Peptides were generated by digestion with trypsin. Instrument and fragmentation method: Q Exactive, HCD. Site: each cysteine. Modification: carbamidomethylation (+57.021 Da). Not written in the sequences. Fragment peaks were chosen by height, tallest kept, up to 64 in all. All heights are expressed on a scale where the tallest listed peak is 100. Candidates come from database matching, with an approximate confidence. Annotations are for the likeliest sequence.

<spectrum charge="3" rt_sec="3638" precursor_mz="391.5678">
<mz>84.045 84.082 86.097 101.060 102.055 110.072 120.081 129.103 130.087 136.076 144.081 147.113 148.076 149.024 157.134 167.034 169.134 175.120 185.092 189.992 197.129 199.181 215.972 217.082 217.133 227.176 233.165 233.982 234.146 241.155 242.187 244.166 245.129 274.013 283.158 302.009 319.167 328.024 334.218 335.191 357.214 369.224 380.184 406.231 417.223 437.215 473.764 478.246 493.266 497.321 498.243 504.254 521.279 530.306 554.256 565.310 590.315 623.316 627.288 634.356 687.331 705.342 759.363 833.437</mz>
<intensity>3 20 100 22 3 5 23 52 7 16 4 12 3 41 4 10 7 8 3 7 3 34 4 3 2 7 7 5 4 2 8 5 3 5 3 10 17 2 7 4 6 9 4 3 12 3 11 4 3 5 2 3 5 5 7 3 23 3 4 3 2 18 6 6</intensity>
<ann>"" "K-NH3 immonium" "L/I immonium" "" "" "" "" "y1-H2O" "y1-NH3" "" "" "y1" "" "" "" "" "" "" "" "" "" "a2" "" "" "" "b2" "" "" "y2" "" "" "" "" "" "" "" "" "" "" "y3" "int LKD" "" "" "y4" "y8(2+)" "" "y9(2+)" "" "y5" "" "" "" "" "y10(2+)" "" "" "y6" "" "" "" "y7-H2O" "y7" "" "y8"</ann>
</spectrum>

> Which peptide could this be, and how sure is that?
IILKDPSATSK (99%)

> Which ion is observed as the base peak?
Peak m/z 86.097 -> L/I immonium: the immonium ion of leucine or isoleucine.

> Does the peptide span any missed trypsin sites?
Cleavage was missed after K4, for a total of 1.